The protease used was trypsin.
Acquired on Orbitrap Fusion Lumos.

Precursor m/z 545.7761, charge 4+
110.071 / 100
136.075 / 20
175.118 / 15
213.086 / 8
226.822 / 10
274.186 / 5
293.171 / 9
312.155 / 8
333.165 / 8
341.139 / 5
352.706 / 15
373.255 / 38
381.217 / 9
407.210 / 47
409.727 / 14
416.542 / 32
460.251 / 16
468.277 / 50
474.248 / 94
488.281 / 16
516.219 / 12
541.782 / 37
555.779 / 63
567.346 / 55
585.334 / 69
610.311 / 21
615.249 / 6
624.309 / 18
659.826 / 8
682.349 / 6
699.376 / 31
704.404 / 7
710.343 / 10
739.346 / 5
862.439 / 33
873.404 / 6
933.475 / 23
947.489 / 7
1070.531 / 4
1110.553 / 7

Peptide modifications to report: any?
Yes. Present: a TMTpro tag on the N-terminus.

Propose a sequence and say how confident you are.
[+304.2071]-YVHGGEYHAYNPDVVR (confident)

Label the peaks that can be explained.
- 110.071: imm H
- 136.075: imm Y
- 175.118: y1
- 213.086: int(PD)
- 274.186: y2
- 293.171: y5²⁺
- 312.155: int(PDV)
- 352.706: b3²⁺
- 373.255: y3
- 381.217: b4²⁺
- 409.727: b5²⁺
- 416.542: b8³⁺
- 468.277: b1
- 474.248: b6²⁺
- 488.281: y4
- 555.779: b7²⁺
- 567.346: b2
- 585.334: y5
- 624.309: b8²⁺
- 659.826: b9²⁺
- 682.349: y6-NH3
- 699.376: y6
- 704.404: b3
- 862.439: y7
- 933.475: y8
- 947.489: b6
- 1070.531: y9
- 1110.553: b7

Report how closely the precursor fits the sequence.
-0.8 ppm, based on a calculated m/z of 545.7766.

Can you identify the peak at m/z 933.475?
The peak at m/z 933.475 belongs to y8, i.e. the last 8 residues (AYNPDVVR), charge 1+.

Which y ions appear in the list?
y1, y2, y3, y4, y5, y6, y7, y8 and y9.